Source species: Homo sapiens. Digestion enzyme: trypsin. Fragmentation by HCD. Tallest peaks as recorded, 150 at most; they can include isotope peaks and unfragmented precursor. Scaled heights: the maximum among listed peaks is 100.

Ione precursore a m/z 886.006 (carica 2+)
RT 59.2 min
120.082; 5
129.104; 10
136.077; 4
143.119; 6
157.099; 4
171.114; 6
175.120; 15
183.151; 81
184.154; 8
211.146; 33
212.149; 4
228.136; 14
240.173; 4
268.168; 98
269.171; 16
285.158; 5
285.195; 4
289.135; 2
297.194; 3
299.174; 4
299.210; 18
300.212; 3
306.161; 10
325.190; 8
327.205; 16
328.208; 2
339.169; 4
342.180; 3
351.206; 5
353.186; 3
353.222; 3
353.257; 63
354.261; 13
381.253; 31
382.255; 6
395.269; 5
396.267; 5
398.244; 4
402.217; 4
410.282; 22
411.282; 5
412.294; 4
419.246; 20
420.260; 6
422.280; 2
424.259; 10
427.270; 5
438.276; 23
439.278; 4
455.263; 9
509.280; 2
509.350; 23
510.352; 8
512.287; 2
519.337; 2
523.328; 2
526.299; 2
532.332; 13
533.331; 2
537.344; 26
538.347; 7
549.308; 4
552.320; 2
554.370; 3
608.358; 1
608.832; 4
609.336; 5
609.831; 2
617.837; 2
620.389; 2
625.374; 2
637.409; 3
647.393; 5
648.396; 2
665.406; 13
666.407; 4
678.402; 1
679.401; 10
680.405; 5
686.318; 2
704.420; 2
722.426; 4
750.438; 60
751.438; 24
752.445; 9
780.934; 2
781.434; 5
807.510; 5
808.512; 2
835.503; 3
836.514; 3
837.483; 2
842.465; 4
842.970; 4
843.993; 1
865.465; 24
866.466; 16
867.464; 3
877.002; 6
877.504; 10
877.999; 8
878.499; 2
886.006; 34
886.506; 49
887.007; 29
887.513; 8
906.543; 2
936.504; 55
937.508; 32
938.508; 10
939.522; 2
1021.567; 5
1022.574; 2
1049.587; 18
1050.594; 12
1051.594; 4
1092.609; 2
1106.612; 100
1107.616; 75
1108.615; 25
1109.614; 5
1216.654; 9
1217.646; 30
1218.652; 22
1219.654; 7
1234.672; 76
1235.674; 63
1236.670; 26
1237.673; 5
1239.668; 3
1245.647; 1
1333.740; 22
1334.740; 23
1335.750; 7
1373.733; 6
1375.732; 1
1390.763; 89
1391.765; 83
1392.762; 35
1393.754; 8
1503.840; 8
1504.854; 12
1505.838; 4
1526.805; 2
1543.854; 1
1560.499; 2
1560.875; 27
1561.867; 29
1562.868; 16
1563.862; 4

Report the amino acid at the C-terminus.
It is arginine (R).

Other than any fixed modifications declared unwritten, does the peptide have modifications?
No, none to report.

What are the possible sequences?
PIGIGVQGLADAFILMR
Assignment confidence: near certain
Other possibilities: none close

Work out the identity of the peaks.
175.120: y_1, 306.161: y_2, 419.246: y_3, 532.332: y_4, 679.401: y_5, 750.438: y_6, 865.465: y_7, 936.504: y_8, 1049.587: y_9, 1106.612: y_10, 1234.672: y_11, 617.837: y_11 2+, 1333.740: y_12, 1390.763: y_13, 1503.840: y_14, 1560.875: y_15, 780.934: y_15 2+, 837.483: y_16 2+, 211.146: b_2, 268.168: b_3, 381.253: b_4, 438.276: b_5, 537.344: b_6, 665.406: b_7, 722.426: b_8, 835.503: b_9, 906.543: b_10, 1021.567: b_11, 1092.609: b_12, 1239.668: b_13, 289.135: y_2-NH3, 402.217: y_3-NH3, 1216.654: y_11-H2O, 1217.646: y_11-NH3, 608.832: y_11-H2O 2+, 1373.733: y_13-NH3, 1543.854: y_15-NH3, 420.260: b_5-H2O, 519.337: b_6-H2O, 647.393: b_7-H2O, 704.420: b_8-H2O, 1334.740: b_14-H2O, 183.151: a_2, 240.173: a_3, 353.257: a_4, 410.282: a_5, 509.350: a_6, 637.409: a_7, 807.510: a_9, 877.002: prec-H2O 2+, 877.504: prec-NH3 2+, 886.006: prec 2+, 129.104: int. GV-CO, 143.119: int. IG-CO, 157.099: int. GV, 171.114: int. IG, 228.136: int. VQ, 285.158: int. GVQ, 299.174: int. QGL, 327.205: int. GIGV, 342.180: int. GVQG, 398.244: int. IGVQ, 120.082: imm(F), 184.154: a_2 iso1, 212.149: b_2 iso1, 269.171: b_3 iso1, 328.208: int. GIGV iso1, 354.261: a_4 iso1, 382.255: b_4 iso1, 411.282: a_5 iso1, 439.278: b_5 iso1, 510.352: a_6 iso1, 533.331: y_4 iso1, 538.347: b_6 iso1, 609.336: y_11-H2O 2+ iso1, 648.396: b_7-H2O iso1, 666.407: b_7 iso1, 680.405: y_5 iso1, 751.438: y_6 iso1, 752.445: y_6 iso2, 808.512: a_9 iso1, 836.514: b_9 iso1, 866.466: y_7 iso1, 867.464: y_7 iso2, 877.999: prec-NH3 2+ iso1, 878.499: prec-NH3 2+ iso2, 886.506: prec 2+ iso1, 887.007: prec 2+ iso2, 887.513: prec 2+ iso3, 937.508: y_8 iso1, 938.508: y_8 iso2, 1022.574: b_11 iso1, 1050.594: y_9 iso1, 1051.594: y_9 iso2, 1107.616: y_10 iso1, 1108.615: y_10 iso2, 1109.614: y_10 iso3, 1218.652: y_11-NH3 iso1, 1219.654: y_11-NH3 iso2, 1235.674: y_11 iso1, 1236.670: y_11 iso2, 1237.673: y_11 iso3, 1335.750: b_14-H2O iso1, 1391.765: y_13 iso1, 1392.762: y_13 iso2, 1393.754: y_13 iso3, 1504.854: y_14 iso1, 1561.867: y_15 iso1, 1562.868: y_15 iso2, 1563.862: y_15 iso3

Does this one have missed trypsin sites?
Zero.

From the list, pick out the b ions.
b2, b3, b4, b5, b6, b7, b8, b9, b10, b11, b12 and b13.